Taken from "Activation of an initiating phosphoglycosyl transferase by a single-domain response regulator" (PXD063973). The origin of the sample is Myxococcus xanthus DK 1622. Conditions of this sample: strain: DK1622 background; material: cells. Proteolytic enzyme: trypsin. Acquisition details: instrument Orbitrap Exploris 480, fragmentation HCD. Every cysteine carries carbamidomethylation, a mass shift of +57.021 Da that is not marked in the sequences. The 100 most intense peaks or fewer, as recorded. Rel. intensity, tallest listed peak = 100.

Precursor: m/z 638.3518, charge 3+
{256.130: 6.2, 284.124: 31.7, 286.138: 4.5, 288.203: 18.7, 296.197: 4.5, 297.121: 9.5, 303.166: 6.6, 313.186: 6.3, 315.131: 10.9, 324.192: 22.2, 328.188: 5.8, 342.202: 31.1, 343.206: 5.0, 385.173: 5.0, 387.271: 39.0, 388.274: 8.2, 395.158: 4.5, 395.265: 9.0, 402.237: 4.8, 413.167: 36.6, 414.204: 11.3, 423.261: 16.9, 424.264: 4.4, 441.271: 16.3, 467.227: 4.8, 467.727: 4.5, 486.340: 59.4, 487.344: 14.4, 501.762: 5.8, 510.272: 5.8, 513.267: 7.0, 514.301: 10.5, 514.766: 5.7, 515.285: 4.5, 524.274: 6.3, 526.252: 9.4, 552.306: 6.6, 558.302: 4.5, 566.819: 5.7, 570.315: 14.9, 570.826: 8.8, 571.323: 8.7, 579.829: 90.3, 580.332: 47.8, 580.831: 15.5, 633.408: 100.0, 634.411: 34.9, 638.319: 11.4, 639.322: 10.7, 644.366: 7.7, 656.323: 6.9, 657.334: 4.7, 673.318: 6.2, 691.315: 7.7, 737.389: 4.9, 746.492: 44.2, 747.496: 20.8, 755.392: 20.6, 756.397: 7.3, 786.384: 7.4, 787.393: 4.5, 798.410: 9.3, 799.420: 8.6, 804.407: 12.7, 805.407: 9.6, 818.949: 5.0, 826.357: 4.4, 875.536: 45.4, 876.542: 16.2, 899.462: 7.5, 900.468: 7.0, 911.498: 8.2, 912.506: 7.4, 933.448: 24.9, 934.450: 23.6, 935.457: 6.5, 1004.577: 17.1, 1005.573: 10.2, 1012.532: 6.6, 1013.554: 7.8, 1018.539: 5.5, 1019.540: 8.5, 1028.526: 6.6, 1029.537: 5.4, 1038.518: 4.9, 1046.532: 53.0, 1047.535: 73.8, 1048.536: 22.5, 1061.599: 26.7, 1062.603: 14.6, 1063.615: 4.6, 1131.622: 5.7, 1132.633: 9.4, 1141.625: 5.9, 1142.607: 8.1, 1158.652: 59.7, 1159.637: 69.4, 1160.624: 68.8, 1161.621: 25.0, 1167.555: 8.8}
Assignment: EIVVEGQPGEELFVVIR
Est. probability: 99%
PTMs: none
Chemical formula: C87H141N21O27
Theoretical neutral mass: 1912.0306 Da
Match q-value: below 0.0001
Protein match: Protein phosphatase/cyclic nucleotide-binding domain protein (MXAN_4398, Q1D452)
Position in protein: 304-320
Species: Myxococcus xanthus
Measured neutral mass: 1912.034 Da
Residues the ladder does not order: E1-V3, G6-Q7, I16-R17
Labelled peaks: 633.408 is y5, 579.829 is y10++, 1158.652 is y10, 486.340 is y4, 580.332 is y10++ iso1, 875.536 is y7, 746.492 is y6, 387.271 is y3, 413.167 is int. PGEE, 634.411 is y5 iso1, 284.124 is int. PGE, 342.202 is b3, 1061.599 is y9, 324.192 is b3-H2O, 747.496 is y6 iso1, 755.392 is b7, 288.203 is y2, 1004.577 is y8, 423.261 is b4-H2O, 441.271 is b4, 876.542 is y7 iso1, 580.831 is y10++ iso2, 570.315 is b5, 1062.603 is y9 iso1, 487.344 is y4 iso1, 315.131 is int. EGQ, 1005.573 is y8 iso1, 297.121 is int. EGQ-H2O, 526.252 is int. PGEEL, 1167.555 is b11, 570.826 is y10-H2O++, 571.323 is y10-H2O++ iso1, 388.274 is y3 iso1, 756.397 is b7 iso1, 552.306 is b5-H2O, 673.318 is int. PGEELF, 1141.625 is y10-NH3, 328.188 is int. VVE, 343.206 is b3 iso1, 1038.518 is b10, 737.389 is b7-H2O, 1063.615 is y9 iso2, 286.138 is int. VEG, 424.264 is b4-H2O iso1